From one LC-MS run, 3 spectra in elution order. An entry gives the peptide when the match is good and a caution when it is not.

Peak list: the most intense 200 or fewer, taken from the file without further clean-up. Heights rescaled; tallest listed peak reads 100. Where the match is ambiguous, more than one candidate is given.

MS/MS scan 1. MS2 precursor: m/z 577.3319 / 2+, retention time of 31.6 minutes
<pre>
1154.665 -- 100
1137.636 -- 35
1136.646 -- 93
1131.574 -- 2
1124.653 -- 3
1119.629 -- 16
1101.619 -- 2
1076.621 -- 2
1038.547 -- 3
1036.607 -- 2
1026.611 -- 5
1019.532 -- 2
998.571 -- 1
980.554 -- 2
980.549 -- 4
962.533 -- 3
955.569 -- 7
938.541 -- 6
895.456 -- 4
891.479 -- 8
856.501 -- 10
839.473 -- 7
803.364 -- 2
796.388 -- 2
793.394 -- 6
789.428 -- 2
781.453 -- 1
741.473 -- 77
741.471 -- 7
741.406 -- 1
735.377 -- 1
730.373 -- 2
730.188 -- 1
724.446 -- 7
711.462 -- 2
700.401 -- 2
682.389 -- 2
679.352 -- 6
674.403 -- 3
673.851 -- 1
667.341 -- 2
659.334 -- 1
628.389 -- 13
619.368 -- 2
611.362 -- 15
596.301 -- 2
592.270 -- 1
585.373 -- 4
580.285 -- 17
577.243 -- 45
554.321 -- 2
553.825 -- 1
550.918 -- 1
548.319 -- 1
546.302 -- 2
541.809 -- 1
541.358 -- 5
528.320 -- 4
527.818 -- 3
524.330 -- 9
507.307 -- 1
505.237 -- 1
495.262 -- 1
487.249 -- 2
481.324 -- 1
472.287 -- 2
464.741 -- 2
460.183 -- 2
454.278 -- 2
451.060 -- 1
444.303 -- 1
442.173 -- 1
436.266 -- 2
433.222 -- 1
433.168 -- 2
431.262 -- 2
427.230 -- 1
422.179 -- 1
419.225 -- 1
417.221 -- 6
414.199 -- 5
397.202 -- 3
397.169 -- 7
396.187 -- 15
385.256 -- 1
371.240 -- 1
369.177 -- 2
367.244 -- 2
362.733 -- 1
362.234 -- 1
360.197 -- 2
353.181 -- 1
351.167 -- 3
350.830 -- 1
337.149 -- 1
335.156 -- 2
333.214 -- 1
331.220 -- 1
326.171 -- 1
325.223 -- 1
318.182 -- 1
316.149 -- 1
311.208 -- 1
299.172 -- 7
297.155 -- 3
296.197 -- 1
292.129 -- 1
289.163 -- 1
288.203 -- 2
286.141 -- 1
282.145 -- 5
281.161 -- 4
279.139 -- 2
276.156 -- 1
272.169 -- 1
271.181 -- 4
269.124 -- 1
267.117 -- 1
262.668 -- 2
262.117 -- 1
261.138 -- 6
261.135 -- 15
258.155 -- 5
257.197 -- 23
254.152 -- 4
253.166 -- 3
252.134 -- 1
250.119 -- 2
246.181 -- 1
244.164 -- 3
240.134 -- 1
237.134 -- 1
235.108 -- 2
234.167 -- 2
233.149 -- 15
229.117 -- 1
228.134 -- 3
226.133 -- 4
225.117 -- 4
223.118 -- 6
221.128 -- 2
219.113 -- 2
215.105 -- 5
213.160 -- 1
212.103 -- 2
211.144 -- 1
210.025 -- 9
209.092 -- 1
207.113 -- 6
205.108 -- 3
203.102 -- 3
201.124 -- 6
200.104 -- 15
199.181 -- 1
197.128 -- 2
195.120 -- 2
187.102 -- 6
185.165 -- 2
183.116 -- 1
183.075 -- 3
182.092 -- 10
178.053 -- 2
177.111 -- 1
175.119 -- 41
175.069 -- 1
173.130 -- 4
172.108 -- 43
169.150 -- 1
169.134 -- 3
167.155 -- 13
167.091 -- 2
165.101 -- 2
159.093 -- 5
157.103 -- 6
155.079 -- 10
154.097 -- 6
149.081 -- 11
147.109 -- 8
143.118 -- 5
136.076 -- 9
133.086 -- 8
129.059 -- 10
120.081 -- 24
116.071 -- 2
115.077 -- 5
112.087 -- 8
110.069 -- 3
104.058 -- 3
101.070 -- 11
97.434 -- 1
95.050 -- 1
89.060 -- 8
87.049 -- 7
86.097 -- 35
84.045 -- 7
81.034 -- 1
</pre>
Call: no reliable match

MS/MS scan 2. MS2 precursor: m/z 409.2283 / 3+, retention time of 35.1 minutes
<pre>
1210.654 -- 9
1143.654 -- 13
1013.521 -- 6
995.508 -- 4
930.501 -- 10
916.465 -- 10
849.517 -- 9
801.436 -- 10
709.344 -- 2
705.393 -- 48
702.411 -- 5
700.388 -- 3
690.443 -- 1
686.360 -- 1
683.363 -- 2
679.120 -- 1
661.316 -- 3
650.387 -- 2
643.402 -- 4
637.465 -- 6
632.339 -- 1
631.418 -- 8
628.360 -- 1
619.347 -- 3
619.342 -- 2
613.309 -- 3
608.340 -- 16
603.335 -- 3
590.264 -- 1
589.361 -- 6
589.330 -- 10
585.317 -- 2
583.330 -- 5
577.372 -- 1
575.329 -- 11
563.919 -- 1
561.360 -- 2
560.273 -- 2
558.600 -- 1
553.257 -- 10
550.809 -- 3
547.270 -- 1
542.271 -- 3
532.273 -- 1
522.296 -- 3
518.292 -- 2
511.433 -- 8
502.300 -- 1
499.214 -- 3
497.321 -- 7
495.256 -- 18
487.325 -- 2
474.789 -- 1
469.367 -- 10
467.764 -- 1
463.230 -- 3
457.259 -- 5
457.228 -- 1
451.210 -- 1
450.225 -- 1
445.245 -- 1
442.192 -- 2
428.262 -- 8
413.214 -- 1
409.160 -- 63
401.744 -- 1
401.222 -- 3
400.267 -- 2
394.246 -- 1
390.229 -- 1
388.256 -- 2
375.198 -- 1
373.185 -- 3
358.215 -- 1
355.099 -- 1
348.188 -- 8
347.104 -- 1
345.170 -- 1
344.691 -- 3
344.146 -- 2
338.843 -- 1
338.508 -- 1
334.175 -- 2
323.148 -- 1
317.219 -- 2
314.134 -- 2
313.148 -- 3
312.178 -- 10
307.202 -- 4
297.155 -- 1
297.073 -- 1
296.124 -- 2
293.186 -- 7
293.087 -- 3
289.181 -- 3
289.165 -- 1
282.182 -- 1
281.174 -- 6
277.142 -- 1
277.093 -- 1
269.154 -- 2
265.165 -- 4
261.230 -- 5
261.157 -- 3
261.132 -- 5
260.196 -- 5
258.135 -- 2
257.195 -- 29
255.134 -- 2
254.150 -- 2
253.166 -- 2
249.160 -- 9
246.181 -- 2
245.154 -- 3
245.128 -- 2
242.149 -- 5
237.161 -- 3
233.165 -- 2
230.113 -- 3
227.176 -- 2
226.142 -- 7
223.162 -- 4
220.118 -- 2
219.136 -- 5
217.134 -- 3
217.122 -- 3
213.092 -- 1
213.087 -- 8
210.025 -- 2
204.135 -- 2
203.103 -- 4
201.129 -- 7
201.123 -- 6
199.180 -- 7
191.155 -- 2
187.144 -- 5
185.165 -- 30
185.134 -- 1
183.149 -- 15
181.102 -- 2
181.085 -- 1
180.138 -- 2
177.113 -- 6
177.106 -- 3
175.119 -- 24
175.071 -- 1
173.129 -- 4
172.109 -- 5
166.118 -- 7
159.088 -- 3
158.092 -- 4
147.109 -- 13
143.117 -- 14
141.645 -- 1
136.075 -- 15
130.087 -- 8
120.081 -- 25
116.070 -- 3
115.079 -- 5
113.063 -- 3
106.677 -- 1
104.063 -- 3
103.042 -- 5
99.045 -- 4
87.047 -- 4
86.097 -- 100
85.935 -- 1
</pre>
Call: VLPDTQFIHR [0.90]
PTMs: none
Elemental formula: C56H88N16O15
Bond coverage: 6 of 9
Peak identities: imm L/I = 86.097; imm F = 120.081; y1-NH3 = 158.092; y1 = 175.119; a2 = 185.165; internal PDT-H2O = 296.124; y2 = 312.178; internal PDT = 314.134; y8+++ = 338.508; y6++ = 401.222; internal PDTQ = 442.192; y7-NH3++ = 450.225; y5-NH3 = 683.363; y5 = 700.388; y6 = 801.436; y7 = 916.465; y8-H2O = 995.508; y8 = 1013.521

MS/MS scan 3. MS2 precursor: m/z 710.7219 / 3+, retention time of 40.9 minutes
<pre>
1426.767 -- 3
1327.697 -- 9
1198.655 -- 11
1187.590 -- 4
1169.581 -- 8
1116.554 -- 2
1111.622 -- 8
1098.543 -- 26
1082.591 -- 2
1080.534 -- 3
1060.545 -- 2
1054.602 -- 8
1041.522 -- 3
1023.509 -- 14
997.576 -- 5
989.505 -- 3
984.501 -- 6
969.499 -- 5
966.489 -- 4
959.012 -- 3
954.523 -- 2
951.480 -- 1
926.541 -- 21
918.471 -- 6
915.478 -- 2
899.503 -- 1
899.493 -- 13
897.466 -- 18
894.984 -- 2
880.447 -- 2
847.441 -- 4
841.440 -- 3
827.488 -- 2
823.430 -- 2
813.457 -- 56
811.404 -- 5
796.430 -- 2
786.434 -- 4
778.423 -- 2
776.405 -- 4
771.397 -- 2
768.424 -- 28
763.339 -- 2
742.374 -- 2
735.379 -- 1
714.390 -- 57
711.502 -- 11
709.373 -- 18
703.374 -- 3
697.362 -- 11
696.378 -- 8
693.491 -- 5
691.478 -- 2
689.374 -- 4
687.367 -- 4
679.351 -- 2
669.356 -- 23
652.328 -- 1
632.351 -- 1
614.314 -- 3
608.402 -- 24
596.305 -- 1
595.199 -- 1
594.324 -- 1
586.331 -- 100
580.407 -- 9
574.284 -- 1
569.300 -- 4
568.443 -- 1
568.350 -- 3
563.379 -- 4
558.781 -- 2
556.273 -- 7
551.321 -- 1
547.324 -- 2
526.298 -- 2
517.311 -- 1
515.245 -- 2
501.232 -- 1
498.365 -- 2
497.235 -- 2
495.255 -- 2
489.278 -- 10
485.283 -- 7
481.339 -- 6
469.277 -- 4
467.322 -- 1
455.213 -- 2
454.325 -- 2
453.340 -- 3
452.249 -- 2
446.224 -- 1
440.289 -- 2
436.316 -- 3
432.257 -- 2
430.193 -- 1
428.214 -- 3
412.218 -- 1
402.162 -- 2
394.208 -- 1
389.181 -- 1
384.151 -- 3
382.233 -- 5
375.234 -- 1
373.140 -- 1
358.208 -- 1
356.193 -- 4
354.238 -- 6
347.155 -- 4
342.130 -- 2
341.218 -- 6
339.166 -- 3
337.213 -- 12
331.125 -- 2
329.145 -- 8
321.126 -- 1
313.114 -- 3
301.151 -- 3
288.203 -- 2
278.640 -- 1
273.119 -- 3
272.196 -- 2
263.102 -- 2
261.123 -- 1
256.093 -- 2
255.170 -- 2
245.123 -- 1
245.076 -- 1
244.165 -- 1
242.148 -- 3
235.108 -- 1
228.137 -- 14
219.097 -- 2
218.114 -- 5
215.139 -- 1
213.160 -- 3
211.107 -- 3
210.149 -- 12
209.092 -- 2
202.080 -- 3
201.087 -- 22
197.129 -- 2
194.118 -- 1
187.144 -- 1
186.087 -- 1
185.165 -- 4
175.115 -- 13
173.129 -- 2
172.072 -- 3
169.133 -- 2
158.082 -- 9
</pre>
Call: unknown

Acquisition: The study examines the role of acylamino acid-releasing enzymes (AARE), proteases acting on oxidized proteins, in plant ageing in the moss Physcomitrella and in Arabidopsis. Proteomics here covers immunoprecipitations of Citrine-tagged PpAARE isoforms from Physcomitrella protonema to identify the tagged protein and its interaction partners, including other AARE isoforms. Protonema extracts; anti-GFP (GFP-Trap) immunoprecipitation of Citrine-tagged AARE; SDS-PAGE band excision or on-bead trypsin digestion, C18 StageTips; nanoLC-MS/MS on Orbitrap Q Exactive Plus; Mascot and MaxQuant label-free quantification. Sample conditions: organism: Physcomitrella patens. Digestion protease: trypsin.